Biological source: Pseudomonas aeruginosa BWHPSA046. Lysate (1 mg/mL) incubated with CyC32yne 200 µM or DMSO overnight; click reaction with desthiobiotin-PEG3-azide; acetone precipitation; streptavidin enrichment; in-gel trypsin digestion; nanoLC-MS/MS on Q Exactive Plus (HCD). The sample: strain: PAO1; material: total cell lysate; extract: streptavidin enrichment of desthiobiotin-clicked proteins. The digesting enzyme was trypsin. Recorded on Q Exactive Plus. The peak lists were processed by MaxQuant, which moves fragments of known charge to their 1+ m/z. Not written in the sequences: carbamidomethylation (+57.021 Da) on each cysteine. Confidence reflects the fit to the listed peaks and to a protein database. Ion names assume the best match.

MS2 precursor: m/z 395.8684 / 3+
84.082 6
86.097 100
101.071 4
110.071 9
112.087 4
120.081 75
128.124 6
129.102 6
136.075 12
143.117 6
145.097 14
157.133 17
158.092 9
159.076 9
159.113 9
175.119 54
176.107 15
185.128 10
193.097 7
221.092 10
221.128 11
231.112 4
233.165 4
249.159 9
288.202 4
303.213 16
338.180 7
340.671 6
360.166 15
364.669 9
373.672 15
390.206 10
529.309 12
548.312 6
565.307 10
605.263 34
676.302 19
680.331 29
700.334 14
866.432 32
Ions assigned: 175.12 y1, 303.21 y2, 565.31 y4, 680.33 y5, 340.67 y5++, 390.21 y6++, 866.43 y7, 158.09 y1-NH3, 231.11 b2-H2O, 221.13 a2, 84.08 immonium K-NH3, 112.09 immonium R-NH3, 120.08 immonium F
Putative IDs:
#1 FTASVDFDKR, probability 0.99
PTMs: none; Elemental formula: C53H80N14O17; Mass error: +0.7 ppm; Share of listed intensity explained: 41%; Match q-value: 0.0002; From protein: Argininosuccinate lyase (argH, P50987)